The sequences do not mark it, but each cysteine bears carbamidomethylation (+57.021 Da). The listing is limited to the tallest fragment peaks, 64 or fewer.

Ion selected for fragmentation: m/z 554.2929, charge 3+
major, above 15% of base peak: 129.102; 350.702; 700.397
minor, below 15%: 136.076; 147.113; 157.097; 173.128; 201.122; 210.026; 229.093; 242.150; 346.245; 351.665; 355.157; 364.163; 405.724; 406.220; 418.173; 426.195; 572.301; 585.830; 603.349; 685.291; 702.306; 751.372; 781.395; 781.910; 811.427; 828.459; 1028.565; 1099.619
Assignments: 147.113 = y1 +K | 346.245 = y3 +AK | 603.349 = y6 +GAE | 700.397 = y7 +P | 350.702 = y7^2 | 828.459 = y8 +Q | 1028.565 = y10 +SL | 1099.619 = y11 +A | 585.830 = y12^2 +A | 781.395 = y16^2 | 157.097 = b2 +VG | 811.427 = y8-17 | 405.724 = y8-18^2 | 406.220 = y8-17^2 | 129.102 = a2 | 173.128 = int SL-28 | 201.122 = int SL | 229.093 = int GGN | 242.150 = int LQ | 426.195 = int PGAEA | 136.076 = Imm-Y
Call: VGGNYAASLQPGAEAKK (almost certain, 99%)
PTMs: none
Elemental formula: C72H117N21O24
Theoretical neutral mass: 1659.8580 Da
Cleavages seen: 10 of 16
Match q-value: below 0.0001
From protein: Branched-chain-amino-acid aminotransferase (ilvE, Q88H54)
Taxon: Pseudomonas putida
Neutral mass: 1659.857 Da
Order taken from the database: G3-Y5, S8-L9, G12-E14, A15-K16

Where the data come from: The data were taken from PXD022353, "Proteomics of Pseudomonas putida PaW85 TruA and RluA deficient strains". Sample from Pseudomonas putida KT2440. Experimental condition: strain: PaW85 (KT2440 isogenic); material: whole cells; genotype: rluA deletion; medium: M9 glucose + casamino acids; time: mid-log phase. Proteolysis was carried out with trypsin. The mass spectrometer used for acquisition was LTQ Orbitrap XL.